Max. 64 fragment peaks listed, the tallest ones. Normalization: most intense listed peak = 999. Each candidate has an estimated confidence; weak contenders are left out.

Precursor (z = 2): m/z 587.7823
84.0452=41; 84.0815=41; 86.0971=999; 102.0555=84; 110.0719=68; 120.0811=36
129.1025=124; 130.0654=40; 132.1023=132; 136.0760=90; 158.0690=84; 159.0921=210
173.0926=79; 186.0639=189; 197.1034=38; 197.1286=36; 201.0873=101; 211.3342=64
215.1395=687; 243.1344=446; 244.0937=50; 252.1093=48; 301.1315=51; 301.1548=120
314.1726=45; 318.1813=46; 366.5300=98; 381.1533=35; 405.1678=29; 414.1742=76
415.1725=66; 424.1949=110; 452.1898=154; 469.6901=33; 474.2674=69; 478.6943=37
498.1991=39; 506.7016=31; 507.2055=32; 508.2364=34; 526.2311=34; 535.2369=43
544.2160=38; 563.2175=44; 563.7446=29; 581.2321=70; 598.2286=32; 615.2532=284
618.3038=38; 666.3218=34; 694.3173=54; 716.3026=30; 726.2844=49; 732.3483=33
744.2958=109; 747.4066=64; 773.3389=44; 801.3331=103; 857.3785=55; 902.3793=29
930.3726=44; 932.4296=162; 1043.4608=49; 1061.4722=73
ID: IEAENHYWL
P(correct): 0.99
Competing matches: n/a
Modifications: none
Chemical formula: C55H75N13O16
Monoisotopic mass: 1173.5455 Da
Precursor mass error: +3.9 ppm
Taxon: Homo sapiens
Observed mass: 1173.550 Da
Explained peaks:
* 132.1023 = y1
* 318.1813 = y2
* 618.3038 = y4
* 732.3483 = y5
* 932.4296 = y7
* 1061.4722 = y8
* 243.1344 = b2
* 314.1726 = b3
* 694.3173 = b6
* 857.3785 = b7
* 1043.4608 = b8
* 215.1395 = a2
* 666.3218 = a6
* 173.0926 = int(EA-CO)
* 201.0873 = int(EA)
* 244.0937 = int(EN)
* 252.1093 = int(NH)
* 301.1315 = int(HY)
* 381.1533 = int(ENH)
* 415.1725 = int(NHY)
* 452.1898 = int(AENH)
* 544.2160 = int(ENHY)
* 84.0452 = imm. E-H2O
* 86.0971 = imm. L/I
* 102.0555 = imm. E
* 110.0719 = imm. H
* 136.0760 = imm. Y
* 159.0921 = imm. W

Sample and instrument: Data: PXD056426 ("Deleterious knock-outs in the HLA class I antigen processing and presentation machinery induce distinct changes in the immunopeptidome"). Biological source: Homo sapiens. The analysis was done without digesting the sample with a protease. Setup: Q Exactive HF, HCD.